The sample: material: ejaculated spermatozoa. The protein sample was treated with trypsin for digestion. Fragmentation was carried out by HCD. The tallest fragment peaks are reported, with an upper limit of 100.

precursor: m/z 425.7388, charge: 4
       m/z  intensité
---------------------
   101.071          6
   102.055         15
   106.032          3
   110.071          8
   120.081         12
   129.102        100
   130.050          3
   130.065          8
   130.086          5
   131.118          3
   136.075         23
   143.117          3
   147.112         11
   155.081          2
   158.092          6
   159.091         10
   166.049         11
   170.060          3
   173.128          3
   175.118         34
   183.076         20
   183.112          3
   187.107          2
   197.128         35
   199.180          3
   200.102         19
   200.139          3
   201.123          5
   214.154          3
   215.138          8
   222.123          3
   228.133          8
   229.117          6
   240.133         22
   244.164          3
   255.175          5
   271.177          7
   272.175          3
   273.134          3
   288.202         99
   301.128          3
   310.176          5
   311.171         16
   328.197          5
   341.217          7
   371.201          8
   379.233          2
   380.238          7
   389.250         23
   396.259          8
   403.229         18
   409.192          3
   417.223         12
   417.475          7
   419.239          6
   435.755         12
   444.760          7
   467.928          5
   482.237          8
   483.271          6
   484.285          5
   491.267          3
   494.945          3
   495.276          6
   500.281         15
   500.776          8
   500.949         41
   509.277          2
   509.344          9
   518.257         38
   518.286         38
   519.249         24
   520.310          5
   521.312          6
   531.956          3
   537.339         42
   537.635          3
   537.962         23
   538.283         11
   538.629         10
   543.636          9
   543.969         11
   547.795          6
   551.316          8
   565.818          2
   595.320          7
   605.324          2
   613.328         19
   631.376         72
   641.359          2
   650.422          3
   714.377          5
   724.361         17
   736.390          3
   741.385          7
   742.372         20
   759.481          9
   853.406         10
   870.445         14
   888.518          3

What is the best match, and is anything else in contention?
AQVRDLEEKLETLR 99%

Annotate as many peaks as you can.
mz,ion
101.07,imm. Q
102.06,imm. E
158.09,y1-NH3
175.12,y1
183.08,b2-NH3
200.10,b2
271.18,a3
288.20,y2
371.20,internal-VRD
380.24,y6 2+
389.25,y3
435.76,y7-H2O 2+
444.76,y7 2+
467.93,y11 3+
484.29,internal-VRDL
500.28,y4-H2O
500.95,y12 3+
509.28,y8 2+
518.29,y4
543.64,y13 3+
543.97,y13 3+ 13C
565.82,y9 2+
631.38,y5
888.52,y7

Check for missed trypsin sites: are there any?
2 left uncut: after R4 and K9.

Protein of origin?
Dynactin subunit 1 (DCTN1, Q14203), residues 222 to 235.